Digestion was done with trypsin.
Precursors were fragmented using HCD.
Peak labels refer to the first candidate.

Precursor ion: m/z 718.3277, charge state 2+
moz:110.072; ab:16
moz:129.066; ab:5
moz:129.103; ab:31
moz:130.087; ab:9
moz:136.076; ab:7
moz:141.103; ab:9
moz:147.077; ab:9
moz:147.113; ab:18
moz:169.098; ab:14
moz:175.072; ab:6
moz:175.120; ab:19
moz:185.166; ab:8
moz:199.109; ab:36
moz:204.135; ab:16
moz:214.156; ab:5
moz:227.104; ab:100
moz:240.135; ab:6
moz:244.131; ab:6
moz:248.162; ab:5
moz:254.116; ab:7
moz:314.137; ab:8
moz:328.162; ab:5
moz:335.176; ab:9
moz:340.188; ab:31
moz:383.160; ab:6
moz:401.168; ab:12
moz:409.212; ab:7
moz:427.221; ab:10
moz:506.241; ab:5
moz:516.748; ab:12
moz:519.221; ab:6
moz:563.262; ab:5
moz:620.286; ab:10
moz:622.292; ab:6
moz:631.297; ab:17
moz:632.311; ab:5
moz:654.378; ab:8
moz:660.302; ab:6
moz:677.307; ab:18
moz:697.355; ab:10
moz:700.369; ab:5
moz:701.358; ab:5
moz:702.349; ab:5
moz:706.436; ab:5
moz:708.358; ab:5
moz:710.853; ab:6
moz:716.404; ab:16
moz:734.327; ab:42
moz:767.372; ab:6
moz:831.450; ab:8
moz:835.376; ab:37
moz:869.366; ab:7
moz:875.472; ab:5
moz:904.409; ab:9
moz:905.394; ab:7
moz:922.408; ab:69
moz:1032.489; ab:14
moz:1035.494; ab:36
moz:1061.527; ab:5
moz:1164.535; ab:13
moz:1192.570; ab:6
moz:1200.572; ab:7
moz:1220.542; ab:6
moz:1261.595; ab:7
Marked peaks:
* 147.113 = y1+ +K
* 204.135 = y2+ +G
* 335.176 = y3+ +M
* 506.241 = y5+ +GN
* 563.262 = y6+ +G
* 620.286 = y7+ +G
* 677.307 = y8+ +G
* 734.327 = y9+ +G
* 835.376 = y10+ +T
* 922.408 = y11+ +S
* 1035.494 = y12+ +L
* 1164.535 = y13+ +E
* 1261.595 = y14+ +P
* 631.297 = y14++
* 175.072 = b2+ +SS
* 401.168 = b4+ +PE
* 129.103 = y1-H2O+
* 130.087 = y1-NH3+
* 622.292 = y14-H2O++
* 254.116 = b3-H2O+
* 383.160 = b4-H2O+
* 147.077 = a2+
* 244.131 = a3+
* 199.109 = int PE-CO
* 227.104 = int PE
* 314.137 = int SPE
* 340.188 = int PEL
* 427.221 = int SPEL
Potential peptides:
1. SSPELSTGGGGGNMGK [70%]
2. SSPEISTGGGGGNMGK [30%]
These differ only by I and L, which have the same mass.